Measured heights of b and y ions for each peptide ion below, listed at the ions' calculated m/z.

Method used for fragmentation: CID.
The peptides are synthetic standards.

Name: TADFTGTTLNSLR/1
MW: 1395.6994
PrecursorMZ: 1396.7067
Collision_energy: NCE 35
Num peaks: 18
435.187 1 b4
489.278 2 y4
536.235 1 b5
593.257 1 b6
602.362 2 y5
694.304 1 b7
703.410 4 y6
795.352 1 b8
804.457 3 y7
861.479 4 y8
908.436 1 b9
962.527 3 y9
1022.479 1 b10
1109.511 100 b11
1109.595 100 y10
1222.595 1 b12
1224.622 4 y11
1295.659 1 y12

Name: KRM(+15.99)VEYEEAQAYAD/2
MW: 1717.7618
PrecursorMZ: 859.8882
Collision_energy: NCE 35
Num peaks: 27
285.203 1 b2
368.145 4 y3
439.182 2 y4
531.307 8 b4
541.253 2 b8²⁺
567.241 9 y5
576.771 10 b9²⁺
638.278 8 y6
640.801 11 b10²⁺
660.350 12 b5
676.319 62 b11²⁺
757.851 94 b12²⁺
767.321 1 y7
793.369 100 b13²⁺
823.413 21 b6
896.363 1 y8
952.456 12 b7
1059.427 6 y9
1081.498 12 b8
1152.535 16 b9
1188.469 1 y10
1280.594 12 b10
1287.538 2 y11
1351.631 8 b11
1434.573 1 y12
1514.694 1 b12
1590.674 1 y13

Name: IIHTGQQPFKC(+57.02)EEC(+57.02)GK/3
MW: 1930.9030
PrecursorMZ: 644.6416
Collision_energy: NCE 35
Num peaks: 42
204.134 1 y2
227.175 4 b2
233.145 1 b4²⁺
247.107 1 y4²⁺
311.629 1 y5²⁺
364.165 16 y3
364.234 16 b3
391.644 2 y6²⁺
438.240 2 b8²⁺
455.691 2 y7²⁺
465.282 5 b4
493.208 4 y4
522.303 3 b5
529.226 4 y8²⁺
575.822 3 b10²⁺
577.752 15 y9²⁺
622.250 20 y5
650.362 2 b6
655.837 2 b11²⁺
705.811 3 y11²⁺
720.359 6 b12²⁺
734.321 30 y12²⁺
778.421 11 b7
782.281 9 y6
784.845 100 y13²⁺
784.880 100 b13²⁺
853.375 98 y14²⁺
864.895 3 b14²⁺
875.473 2 b8
893.406 6 b15²⁺
909.917 3 y15²⁺
910.376 6 y7
1022.542 2 b9
1057.444 1 y8
1150.637 1 b10
1154.497 5 y9
1282.555 1 y10
1310.667 1 b11
1410.614 1 y11
1467.635 1 y12
1568.683 1 y13
1568.753 1 b13

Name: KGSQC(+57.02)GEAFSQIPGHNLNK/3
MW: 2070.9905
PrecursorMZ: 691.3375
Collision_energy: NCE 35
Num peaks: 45
201.111 1 b4²⁺
261.156 1 y2
273.156 1 b3
309.637 1 b6²⁺
313.174 1 y5²⁺
341.685 1 y6²⁺
374.158 4 b7²⁺
374.240 4 y3
390.212 7 y7²⁺
401.214 2 b4
409.677 2 b8²⁺
446.754 4 y8²⁺
483.211 4 b9²⁺
488.283 3 y4
510.783 3 y9²⁺
554.299 2 y10²⁺
561.245 4 b5
590.756 10 b11²⁺
618.266 5 b6
625.342 7 y5
627.833 18 y11²⁺
647.298 37 b12²⁺
663.352 25 y12²⁺
682.363 100 y6
724.335 2 b14²⁺
727.873 2 y13²⁺
747.309 8 b7
756.384 3 y14²⁺
779.416 49 y7
792.865 5 b15²⁺
818.346 10 b8
836.399 4 y15²⁺
849.886 6 b16²⁺
892.500 8 y8
906.428 6 b17²⁺
943.944 3 y17²⁺
963.450 11 b18²⁺
965.415 6 b9
972.455 6 y18²⁺
1020.559 2 y9
1052.447 2 b10
1107.591 2 y10
1180.505 9 b11
1254.659 1 y11
1293.589 7 b12

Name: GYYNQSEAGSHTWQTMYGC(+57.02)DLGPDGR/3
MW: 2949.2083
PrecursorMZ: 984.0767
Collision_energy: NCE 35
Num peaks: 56
307.666 1 y6²⁺
347.167 1 y3
384.155 2 b3
444.220 14 y4
445.195 3 y8²⁺
498.198 2 b4
501.242 46 y5
555.238 6 y10²⁺
597.744 1 b11²⁺
614.326 22 y6
620.758 3 y11²⁺
626.257 7 b5
648.268 1 b12²⁺
671.282 5 y12²⁺
713.289 3 b6
729.353 17 y7
735.311 6 y13²⁺
741.308 4 b13²⁺
805.337 15 b14²⁺
828.351 7 y14²⁺
842.332 7 b7
855.861 21 b15²⁺
889.383 22 y8
913.369 22 b8
921.381 43 b16²⁺
946.405 100 y9
947.404 51 y16²⁺
970.390 1 b9
990.920 1 y17²⁺
1002.913 22 b17²⁺
1019.431 28 y18²⁺
1031.423 12 b18²⁺
1054.949 29 y19²⁺
1057.422 3 b10
1109.468 95 y10
1111.439 24 b19²⁺
1119.471 18 y20²⁺
1162.987 58 y21²⁺
1168.952 26 b20²⁺
1194.481 4 b11
1225.494 55 b21²⁺
1240.509 20 y11
1254.005 38 b22²⁺
1284.037 36 y23²⁺
1295.529 4 b12
1302.531 2 b23²⁺
1341.556 25 y12
1388.556 1 b25²⁺
1469.615 4 y13
1481.608 7 b13
1609.667 5 b14
1655.694 1 y14
1710.714 2 b15
1756.742 1 y15
1841.755 4 b16
1980.833 1 y17

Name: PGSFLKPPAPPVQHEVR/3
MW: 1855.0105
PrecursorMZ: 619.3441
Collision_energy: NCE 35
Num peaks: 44
175.119 1 y1
202.119 1 y3²⁺
242.114 2 b3
274.187 14 y2
334.677 1 y5²⁺
364.211 1 b7²⁺
384.212 1 y6²⁺
389.182 6 b4
403.230 3 y3
432.738 5 y7²⁺
448.255 5 b9²⁺
481.264 100 y8²⁺
496.782 14 b10²⁺
502.266 10 b5
540.289 11 y4
545.308 7 b11²⁺
565.309 18 y10²⁺
594.842 12 b12²⁺
613.836 8 y11²⁺
630.361 10 b6
658.872 4 b13²⁺
668.347 12 y5
677.883 19 y12²⁺
727.401 16 b14²⁺
727.414 16 b7
734.425 11 y13²⁺
767.416 9 y6
791.922 18 b15²⁺
807.959 16 y14²⁺
824.466 4 b8
841.457 5 b16²⁺
851.475 22 y15²⁺
864.469 27 y7
879.986 13 y16²⁺
895.504 34 b9
961.521 11 y8
992.556 2 b10
1032.558 2 y9
1089.609 1 b11
1129.611 2 y10
1188.678 1 b12
1226.664 4 y11
1316.736 1 b13
1453.795 1 b14

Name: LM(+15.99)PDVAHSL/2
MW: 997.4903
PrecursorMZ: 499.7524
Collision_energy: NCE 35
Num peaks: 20
214.119 1 y4²⁺
219.134 1 y2
261.127 29 b2
263.653 1 y5²⁺
356.193 1 y3
358.180 1 b3
369.693 3 y7²⁺
390.689 2 b7²⁺
427.230 2 y4
434.205 7 b8²⁺
443.210 5 y8²⁺
473.206 1 b4
526.298 2 y5
572.275 1 b5
641.325 1 y6
643.312 1 b6
738.378 100 y7
780.371 1 b7
867.403 1 b8
885.413 1 y8

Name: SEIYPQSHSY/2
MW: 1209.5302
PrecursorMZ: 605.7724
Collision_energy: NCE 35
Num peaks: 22
182.081 1 y1
217.082 23 b2
269.113 1 y2
311.135 1 y5²⁺
330.166 37 b3
359.661 4 y6²⁺
406.172 2 y3
441.193 3 y7²⁺
493.204 38 y4
493.229 38 b4
497.735 21 y8²⁺
515.235 2 b9²⁺
562.256 1 y9²⁺
590.282 2 b5
621.263 2 y5
718.315 100 y6
718.341 100 b6
805.373 1 b7
881.379 64 y7
942.432 2 b8
994.463 26 y8
1029.464 1 b9

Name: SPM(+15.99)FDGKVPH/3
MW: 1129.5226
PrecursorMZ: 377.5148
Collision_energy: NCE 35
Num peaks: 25
127.068 1 y2²⁺
156.077 8 y1
176.603 1 y3²⁺
185.092 4 b2
240.650 1 y4²⁺
253.130 4 y2
269.161 100 y5²⁺
326.674 1 y6²⁺
332.127 1 b3
352.198 7 y3
390.173 1 b7²⁺
400.208 9 y7²⁺
439.707 1 b8²⁺
473.726 35 y8²⁺
479.196 2 b4
480.293 1 y4
488.234 4 b9²⁺
522.253 17 y9²⁺
537.314 1 y5
594.223 24 b5
651.244 1 b6
652.341 1 y6
779.339 1 b7
799.410 1 y7
878.408 1 b8

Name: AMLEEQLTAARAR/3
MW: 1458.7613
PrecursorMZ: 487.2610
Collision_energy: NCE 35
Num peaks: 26
175.119 5 y1
203.085 7 b2
237.151 1 y4²⁺
246.156 1 y2
272.669 2 y5²⁺
316.169 2 b3
323.193 1 y6²⁺
379.735 1 y7²⁺
402.257 1 y3
443.764 1 y8²⁺
445.212 1 b4
473.294 1 y4
508.286 8 y9²⁺
544.331 1 y5
572.807 24 y10²⁺
574.254 1 b5
629.349 100 y11²⁺
643.332 1 b12²⁺
645.379 1 y6
694.869 2 y12²⁺
702.313 1 b6
758.463 1 y7
815.397 1 b7
916.444 1 b8
987.482 1 b9
1058.519 1 b10

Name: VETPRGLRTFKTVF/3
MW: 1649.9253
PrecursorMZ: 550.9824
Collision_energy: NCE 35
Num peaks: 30
166.086 12 y1
229.118 9 b2
265.155 7 y2
292.164 1 b5²⁺
321.186 1 y5²⁺
330.166 5 b3
366.202 3 y3
371.710 1 y6²⁺
377.216 1 b7²⁺
427.219 1 b4
449.761 1 y7²⁺
455.267 6 b8²⁺
494.297 2 y4
506.303 4 y8²⁺
534.814 3 y9²⁺
579.325 10 b10²⁺
583.320 2 b5
640.341 1 b6
641.366 1 y5
643.372 100 b11²⁺
661.391 63 y11²⁺
693.896 28 b12²⁺
711.914 27 y12²⁺
742.413 53 y6
743.430 92 b13²⁺
753.425 6 b7
776.436 12 y13²⁺
898.515 1 y7
909.526 1 b8
1068.620 1 y9

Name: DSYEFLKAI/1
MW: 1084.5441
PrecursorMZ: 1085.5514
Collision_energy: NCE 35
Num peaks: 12
331.234 4 y3
366.130 1 b3
444.318 3 y4
495.172 5 b4
591.386 4 y5
642.241 20 b5
720.429 2 y6
755.325 40 b6
883.420 7 b7
883.492 7 y7
954.457 100 b8
970.524 11 y8